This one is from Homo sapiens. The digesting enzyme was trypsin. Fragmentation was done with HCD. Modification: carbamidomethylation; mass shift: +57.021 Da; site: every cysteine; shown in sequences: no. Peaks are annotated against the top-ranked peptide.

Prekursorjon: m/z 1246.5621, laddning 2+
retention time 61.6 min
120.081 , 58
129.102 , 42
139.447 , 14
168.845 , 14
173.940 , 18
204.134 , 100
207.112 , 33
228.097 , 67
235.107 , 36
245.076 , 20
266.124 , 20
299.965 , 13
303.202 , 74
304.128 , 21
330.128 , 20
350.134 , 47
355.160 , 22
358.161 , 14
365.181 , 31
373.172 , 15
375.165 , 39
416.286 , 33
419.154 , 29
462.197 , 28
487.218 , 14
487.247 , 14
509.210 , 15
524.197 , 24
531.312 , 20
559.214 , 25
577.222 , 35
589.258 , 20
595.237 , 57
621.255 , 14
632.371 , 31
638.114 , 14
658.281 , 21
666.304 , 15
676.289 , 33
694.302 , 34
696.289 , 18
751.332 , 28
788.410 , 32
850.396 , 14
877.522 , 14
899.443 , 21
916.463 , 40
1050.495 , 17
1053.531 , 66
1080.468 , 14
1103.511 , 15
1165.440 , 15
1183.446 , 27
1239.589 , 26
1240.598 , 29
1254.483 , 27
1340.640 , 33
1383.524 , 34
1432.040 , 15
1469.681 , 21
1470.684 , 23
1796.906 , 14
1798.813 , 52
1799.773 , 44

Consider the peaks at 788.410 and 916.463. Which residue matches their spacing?
The difference is 128.053, which corresponds to glutamine (Q), residue mass 128.059.

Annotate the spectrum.
120.081 imm. F, 129.102 y1-H2O, 204.134 y2, 207.112 int. SF-CO, 228.097 b3-H2O, 235.107 int. SF, 245.076 int. DE, 266.124 int. HQ, 303.202 y3, 330.128 int. AEE, 350.134 int. FSD, 358.161 int. DEL, 373.172 int. SDVA, 375.165 b4-H2O, 416.286 y4, 462.197 b5-H2O, 509.210 int. HQQD, 577.222 b6-H2O, 595.237 b6, 666.304 a7, 676.289 b7-H2O, 694.302 b7, 788.410 y7, 899.443 y8-NH3, 916.463 y8, 1050.495 y18++, 1053.531 y9, 1239.589 y10, 1240.598 y10 M+1, 1340.640 y11, 1469.681 y12, 1470.684 y12 M+1, 1798.813 y15

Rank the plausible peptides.
1) ASSFSDVAEEETWHQQDELVGK (98%)

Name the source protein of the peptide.
Glutamate-rich protein 3 (ERICH3, Q5RHP9), residues 1375 to 1396.

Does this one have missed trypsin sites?
No.